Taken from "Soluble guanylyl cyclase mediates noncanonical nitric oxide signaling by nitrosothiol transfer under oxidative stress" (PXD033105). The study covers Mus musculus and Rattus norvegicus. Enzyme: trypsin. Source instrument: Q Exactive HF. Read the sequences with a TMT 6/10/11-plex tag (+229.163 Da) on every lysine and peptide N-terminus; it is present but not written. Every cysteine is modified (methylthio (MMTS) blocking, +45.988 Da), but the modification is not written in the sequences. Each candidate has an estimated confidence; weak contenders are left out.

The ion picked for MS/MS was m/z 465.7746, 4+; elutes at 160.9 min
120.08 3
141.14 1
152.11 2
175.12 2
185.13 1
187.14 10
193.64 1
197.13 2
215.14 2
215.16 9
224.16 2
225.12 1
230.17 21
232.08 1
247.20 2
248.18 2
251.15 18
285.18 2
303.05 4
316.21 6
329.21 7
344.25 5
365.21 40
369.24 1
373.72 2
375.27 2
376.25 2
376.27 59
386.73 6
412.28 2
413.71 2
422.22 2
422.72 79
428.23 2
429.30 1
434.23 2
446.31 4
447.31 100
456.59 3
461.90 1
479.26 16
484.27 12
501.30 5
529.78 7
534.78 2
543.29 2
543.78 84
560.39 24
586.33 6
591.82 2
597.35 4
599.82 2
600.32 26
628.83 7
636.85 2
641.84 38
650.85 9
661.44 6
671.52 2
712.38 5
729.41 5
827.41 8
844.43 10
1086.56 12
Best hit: RDIDDLELTLAK
Assignment confidence: 99%
Modifications: only the fixed ones; Error: -4.1 ppm; Order taken from the database: I3-D4
What each peak is:
mz,ion
185.13,int. LA
187.14,int. LT-CO
193.64,b(1) 2+
197.13,int. LT-H2O
215.14,int. LT
224.16,y(2) 2+
230.17,whole tag
251.15,b(2) 2+
365.21,b(4) 2+
376.27,y(1)
413.71,b(5)-H2O 2+
422.72,b(5) 2+
429.30,y(2)-H2O
447.31,y(2)
479.26,b(6) 2+
484.27,b(2)-NH3
501.30,b(2)
534.78,b(7)-H2O 2+
543.78,b(7) 2+
560.39,y(3)
597.35,b(3)-NH3
600.32,b(8) 2+
641.84,b(9)-H2O 2+
650.85,b(9) 2+
661.44,y(4)
712.38,b(4)-NH3
729.41,b(4)
827.41,b(5)-NH3
844.43,b(5)
1086.56,b(7)